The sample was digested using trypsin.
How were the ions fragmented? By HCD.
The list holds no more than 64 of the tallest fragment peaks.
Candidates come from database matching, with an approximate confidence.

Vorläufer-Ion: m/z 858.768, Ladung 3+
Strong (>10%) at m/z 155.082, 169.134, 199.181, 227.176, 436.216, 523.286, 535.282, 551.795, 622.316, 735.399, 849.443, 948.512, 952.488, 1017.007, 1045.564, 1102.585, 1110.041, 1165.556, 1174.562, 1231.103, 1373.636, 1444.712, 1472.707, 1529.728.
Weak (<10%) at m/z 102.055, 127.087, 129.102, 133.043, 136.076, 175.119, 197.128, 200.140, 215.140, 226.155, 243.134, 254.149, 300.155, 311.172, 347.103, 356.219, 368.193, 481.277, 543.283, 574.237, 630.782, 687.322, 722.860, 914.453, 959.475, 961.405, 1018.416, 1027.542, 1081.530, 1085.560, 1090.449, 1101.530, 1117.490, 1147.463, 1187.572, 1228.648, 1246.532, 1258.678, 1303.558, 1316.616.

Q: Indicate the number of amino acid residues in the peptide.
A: It contains 24 residues.

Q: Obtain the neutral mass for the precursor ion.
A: That works out to 2573.282 Da: (m/z − 1.00728) × 3.

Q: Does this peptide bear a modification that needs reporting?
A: Yes, it has carbamidomethylation on C10.

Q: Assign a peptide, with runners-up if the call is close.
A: LLEGEESRLC(cam)EGVGPVNISVSSSR
Confidence: 0.99
Other contenders: none close

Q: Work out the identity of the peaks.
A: 102.055 is Imm-E; 127.087 is int. GP-CO; 133.043 is Imm-C(cam); 155.082 is int. GP; 169.134 is int. PV-CO; 175.119 is y1; 197.128 is int. PV; 199.181 is a2; 215.140 is int. LE-CO; 227.176 is b2; 243.134 is int. LE; 254.149 is int. VGP; 300.155 is int. LEG; 311.172 is int. PVN; 347.103 is int. C(cam)EG; 356.219 is b3; 368.193 is int. GPVN; 436.216 is y4; 523.286 is y10(2+); 535.282 is y5; 543.283 is y11-NH3(2+); 551.795 is y11(2+); 622.316 is y6; 687.322 is b12(2+); 735.399 is y7; 849.443 is y8; 914.453 is b8; 948.512 is y9; 952.488 is y18(2+); 1017.007 is y19(2+); 1027.542 is b9; 1045.564 is y10; 1081.530 is y20(2+); 1085.560 is y11-NH3; 1101.530 is y21-NH3(2+); 1102.585 is y11; 1110.041 is y21(2+); 1165.556 is y22-H2O(2+); 1174.562 is y22(2+); 1187.572 is b10; 1231.103 is y23(2+); 1258.678 is y13; 1316.616 is b11; 1373.636 is b12; 1444.712 is a13; 1472.707 is b13; 1529.728 is b14

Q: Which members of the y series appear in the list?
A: y1, y4, y5, y6, y7, y8, y9, y10, y11, y13, y18, y19, y20, y21, y22 and y23.

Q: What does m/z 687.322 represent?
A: Assignment for m/z 687.322: b12(2+), i.e. the first 12 residues (LLEGEESRLCEG), charge 2+.

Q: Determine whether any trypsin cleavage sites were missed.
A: n = 1; after R8.